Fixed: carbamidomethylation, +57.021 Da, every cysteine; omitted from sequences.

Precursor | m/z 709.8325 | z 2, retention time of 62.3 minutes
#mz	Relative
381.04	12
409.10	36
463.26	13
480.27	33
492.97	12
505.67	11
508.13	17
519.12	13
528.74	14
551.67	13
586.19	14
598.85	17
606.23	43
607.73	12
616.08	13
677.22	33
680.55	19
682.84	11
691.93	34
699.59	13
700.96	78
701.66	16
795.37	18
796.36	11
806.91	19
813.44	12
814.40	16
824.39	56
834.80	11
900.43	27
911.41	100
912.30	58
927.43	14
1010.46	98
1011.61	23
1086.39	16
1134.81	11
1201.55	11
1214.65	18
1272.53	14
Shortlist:
#1 GFGFVSFASGEDAK [99%]
Calculated mass: 1417.6514 Da
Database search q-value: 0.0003
Stretches of unproven order: G1-F2, G3-F4, G10-E11
Assignments: b4 at 409.10, a5 at 480.27, y10(2+) at 505.67, b5 at 508.13, y5 at 519.12, y6 at 606.23, y12(2+) at 607.73, y7 at 677.22, p-H2O(2+) at 700.96, b8-H2O at 795.37, b8-H2O+i at 796.36, b8 at 813.44, y8 at 824.39, b9 at 900.43, y9 at 911.41, y9+i at 912.30, y10 at 1010.46, y10+i at 1011.61, b11 at 1086.39, b12 at 1201.55, y12 at 1214.65, b13 at 1272.53

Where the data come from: For digestion, trypsin was used. The spectra were recorded with CID fragmentation. Fragment masses are of low resolution, good to about 0.5 m/z.